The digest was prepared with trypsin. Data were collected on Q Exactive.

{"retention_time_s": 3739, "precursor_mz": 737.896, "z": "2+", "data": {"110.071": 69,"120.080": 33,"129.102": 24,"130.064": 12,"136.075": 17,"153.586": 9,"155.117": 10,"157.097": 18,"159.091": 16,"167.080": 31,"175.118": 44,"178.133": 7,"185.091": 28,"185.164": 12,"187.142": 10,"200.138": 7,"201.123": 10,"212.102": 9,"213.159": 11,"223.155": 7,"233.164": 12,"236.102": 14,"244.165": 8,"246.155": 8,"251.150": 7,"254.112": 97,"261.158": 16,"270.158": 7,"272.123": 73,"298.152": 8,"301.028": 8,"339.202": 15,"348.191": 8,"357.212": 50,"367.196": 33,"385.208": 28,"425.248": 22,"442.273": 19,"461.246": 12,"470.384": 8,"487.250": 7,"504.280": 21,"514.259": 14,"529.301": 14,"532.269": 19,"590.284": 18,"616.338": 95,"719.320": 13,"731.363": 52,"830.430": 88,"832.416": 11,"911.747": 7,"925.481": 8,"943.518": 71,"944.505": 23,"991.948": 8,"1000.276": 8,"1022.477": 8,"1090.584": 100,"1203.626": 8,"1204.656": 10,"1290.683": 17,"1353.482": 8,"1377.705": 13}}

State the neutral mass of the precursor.
Subtract 1.00728 from the m/z and multiply the result by 2: 1473.777 Da.

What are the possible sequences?
PSSIFIVDSSPAVR (prob. 99%)

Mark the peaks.
120.080: immonium F
157.097: a2
167.080: b2-H2O
175.118: y1
185.091: b2
185.164: int. IV-CO
201.123: int. SI
213.159: int. IV
233.164: int. IF-CO
254.112: b3-H2O
261.158: int. IF
272.123: b3
348.191: int. SIF
357.212: a4
367.196: b4-H2O
385.208: b4
425.248: y4-NH3
442.273: y4
504.280: a5
514.259: b5-H2O
529.301: y5
532.269: b5
616.338: y6
731.363: y7
830.430: y8
943.518: y9
1090.584: y10
1290.683: y12
1377.705: y13